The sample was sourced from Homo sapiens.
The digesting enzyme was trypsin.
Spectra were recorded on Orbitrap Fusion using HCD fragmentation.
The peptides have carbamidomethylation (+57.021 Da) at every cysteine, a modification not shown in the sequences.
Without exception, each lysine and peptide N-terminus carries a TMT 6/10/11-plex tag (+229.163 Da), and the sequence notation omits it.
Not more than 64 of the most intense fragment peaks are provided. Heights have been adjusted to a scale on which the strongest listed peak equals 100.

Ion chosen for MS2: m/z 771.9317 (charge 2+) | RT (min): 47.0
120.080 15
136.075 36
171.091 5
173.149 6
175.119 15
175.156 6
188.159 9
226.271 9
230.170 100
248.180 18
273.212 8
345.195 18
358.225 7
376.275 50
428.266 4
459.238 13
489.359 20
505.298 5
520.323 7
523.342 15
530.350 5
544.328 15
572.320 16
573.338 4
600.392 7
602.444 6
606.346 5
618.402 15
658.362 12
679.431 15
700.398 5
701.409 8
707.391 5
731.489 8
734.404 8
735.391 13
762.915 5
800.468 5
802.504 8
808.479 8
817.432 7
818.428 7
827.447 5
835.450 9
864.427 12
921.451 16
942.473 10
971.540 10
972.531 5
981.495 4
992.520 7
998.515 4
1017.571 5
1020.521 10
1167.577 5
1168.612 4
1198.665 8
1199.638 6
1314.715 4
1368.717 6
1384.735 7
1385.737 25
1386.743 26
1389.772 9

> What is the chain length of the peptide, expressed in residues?
10 residues long.

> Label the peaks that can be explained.
120.080: imm(F)
136.075: imm(Y)
230.170: intact tag
345.195: b1
376.275: y1
459.238: b3
523.342: y2
544.328: a4
572.320: b4
679.431: y4
707.391: a5
735.391: b5
762.915: prec-H2O²⁺
808.479: y5
864.427: b6
921.451: b7
971.540: y6
992.520: a8
1020.521: b8
1167.577: b9
1198.665: y9

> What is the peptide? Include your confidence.
N[+0.9840]GGIYEGVFK
Certainty: 99%